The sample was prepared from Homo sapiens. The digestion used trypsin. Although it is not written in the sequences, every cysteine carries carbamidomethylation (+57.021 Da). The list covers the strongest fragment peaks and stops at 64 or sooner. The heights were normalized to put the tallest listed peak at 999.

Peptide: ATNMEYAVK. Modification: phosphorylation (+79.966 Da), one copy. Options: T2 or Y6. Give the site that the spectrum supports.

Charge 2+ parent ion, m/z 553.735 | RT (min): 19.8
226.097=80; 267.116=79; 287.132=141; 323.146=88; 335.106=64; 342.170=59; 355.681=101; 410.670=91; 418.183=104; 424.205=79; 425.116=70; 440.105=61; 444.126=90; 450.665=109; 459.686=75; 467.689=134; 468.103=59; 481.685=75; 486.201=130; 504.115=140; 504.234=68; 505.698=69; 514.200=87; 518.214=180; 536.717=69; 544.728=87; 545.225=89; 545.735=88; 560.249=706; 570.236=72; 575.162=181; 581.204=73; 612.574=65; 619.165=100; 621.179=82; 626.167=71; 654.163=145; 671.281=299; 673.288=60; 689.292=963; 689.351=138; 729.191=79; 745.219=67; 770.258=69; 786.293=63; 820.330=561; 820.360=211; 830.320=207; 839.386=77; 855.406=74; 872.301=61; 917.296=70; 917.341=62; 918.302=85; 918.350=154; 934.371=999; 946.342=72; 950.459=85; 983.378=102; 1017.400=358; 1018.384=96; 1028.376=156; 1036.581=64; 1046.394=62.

Assigned site Y6: ATNMEY(+79.97)AVK. The site that agrees with y(4) at 560.249, y(5) at 689.292 and y(7) at 934.371 is Y6 and not T2.

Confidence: secure
Ion assignments: 934.371 = y(7) | 689.292 = y(5) | 560.249 = y(4) | 820.330 = y(6) | 1017.400 = y(8)-H2O | 671.281 = y(5)-H2O | 518.214 = y(8)²⁺ | 287.132 = b(3) | 467.689 = y(7)²⁺ | 418.183 = b(4) | 1018.384 = y(8)-NH3 | 410.670 = y(6)²⁺ | 545.225 = parent-NH3²⁺ | 544.728 = parent-H2O²⁺ | 917.341 = y(7)-NH3